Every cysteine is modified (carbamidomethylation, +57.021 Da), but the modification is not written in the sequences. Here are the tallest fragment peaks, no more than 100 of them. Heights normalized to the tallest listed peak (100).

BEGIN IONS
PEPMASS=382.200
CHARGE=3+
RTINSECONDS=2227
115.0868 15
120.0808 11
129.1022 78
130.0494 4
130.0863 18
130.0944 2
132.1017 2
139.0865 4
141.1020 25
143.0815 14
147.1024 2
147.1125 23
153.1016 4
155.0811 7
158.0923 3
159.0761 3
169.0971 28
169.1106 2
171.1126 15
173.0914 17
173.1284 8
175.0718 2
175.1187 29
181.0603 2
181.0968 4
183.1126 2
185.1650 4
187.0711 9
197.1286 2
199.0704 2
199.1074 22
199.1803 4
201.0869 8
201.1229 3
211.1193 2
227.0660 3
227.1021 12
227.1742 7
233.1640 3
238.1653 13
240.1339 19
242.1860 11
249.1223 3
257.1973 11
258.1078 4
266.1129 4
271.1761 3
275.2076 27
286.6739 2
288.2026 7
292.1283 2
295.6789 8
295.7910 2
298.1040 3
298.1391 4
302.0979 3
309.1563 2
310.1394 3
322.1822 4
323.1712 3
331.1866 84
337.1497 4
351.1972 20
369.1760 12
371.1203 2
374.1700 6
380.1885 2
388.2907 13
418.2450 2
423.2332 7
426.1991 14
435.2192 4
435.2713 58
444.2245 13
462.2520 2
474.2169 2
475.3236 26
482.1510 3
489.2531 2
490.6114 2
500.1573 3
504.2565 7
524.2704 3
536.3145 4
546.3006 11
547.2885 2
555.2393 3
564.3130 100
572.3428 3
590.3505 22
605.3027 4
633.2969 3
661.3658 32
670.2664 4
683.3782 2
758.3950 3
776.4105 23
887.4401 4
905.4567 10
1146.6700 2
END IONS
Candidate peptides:
1. PAAEGEDSLKK (firm)
Matched intensity: 40%
Bond coverage: 10 of 10
From protein: KH domain-containing RNA-binding protein QKI (QKI, Q96PU8)
Organism: Homo sapiens
Assigned peaks: [(129.1022, "y1-H2O"), (130.0863, "y1-NH3"), (141.1020, "a2"), (147.1125, "y1"), (169.0971, "b2"), (238.1653, "y4++"), (240.1339, "b3"), (257.1973, "y2-H2O"), (258.1078, "internal AEG"), (275.2076, "y2"), (286.6739, "y5-H2O++"), (295.6789, "y5++"), (302.0979, "internal GED"), (351.1972, "y6-H2O++"), (369.1760, "b4"), (388.2907, "y3"), (426.1991, "b5"), (444.2245, "y8-H2O++"), (475.3236, "y4"), (524.2704, "y10++"), (555.2393, "b6"), (572.3428, "y5-H2O"), (590.3505, "y5"), (670.2664, "b7"), (776.4105, "y7"), (887.4401, "y8-H2O"), (905.4567, "y8")]

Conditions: Sample from Homo sapiens. MS2 fragmentation method: HCD.